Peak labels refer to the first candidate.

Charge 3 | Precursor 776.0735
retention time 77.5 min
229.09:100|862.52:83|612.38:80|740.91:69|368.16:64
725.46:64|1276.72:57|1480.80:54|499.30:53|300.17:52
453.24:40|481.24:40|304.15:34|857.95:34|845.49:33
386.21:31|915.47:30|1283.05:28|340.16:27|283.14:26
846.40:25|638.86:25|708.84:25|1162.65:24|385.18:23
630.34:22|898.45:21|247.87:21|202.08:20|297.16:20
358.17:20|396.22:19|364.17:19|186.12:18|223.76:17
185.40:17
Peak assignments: y3 +RPN = 386.21, y4 +L = 499.30, y5 +I = 612.38, y6 +I = 725.46, y7 +H = 862.52, y10 +SNV = 1162.65, y12 +GG = 1276.72, y12²⁺ = 638.86, y14 +GF = 1480.80, y14²⁺ = 740.91, y16²⁺ +SF = 857.95, b3 +GGN = 229.09, b5 +VG = 385.18, b9 = 846.40, y7-NH3 = 845.49, y12-NH3²⁺ = 630.34, b5-NH3 = 368.16, b6-NH3 = 481.24, int. NS = 202.08, int. GSNV = 358.17
Match: GGNVGINSFGFGGSNVHIILRPN
Posterior probability: 0.99
Chemical formula: C103H160N32O30
Monoisotopic mass: 2325.1978 Da
Error: +0.4 ppm
Intensity explained: 69%
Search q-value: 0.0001
Organism: Homo sapiens
Neutral mass: 2325.199 Da
Order not shown by the fragments: G1-N3, V4-G5, I6-N7, S8-F9, G10-F11, S14-V16, R21-N23

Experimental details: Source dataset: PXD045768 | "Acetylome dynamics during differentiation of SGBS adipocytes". This sample is of Homo sapiens origin. Protease used: trypsin. Acquisition instrument: Q Exactive HF.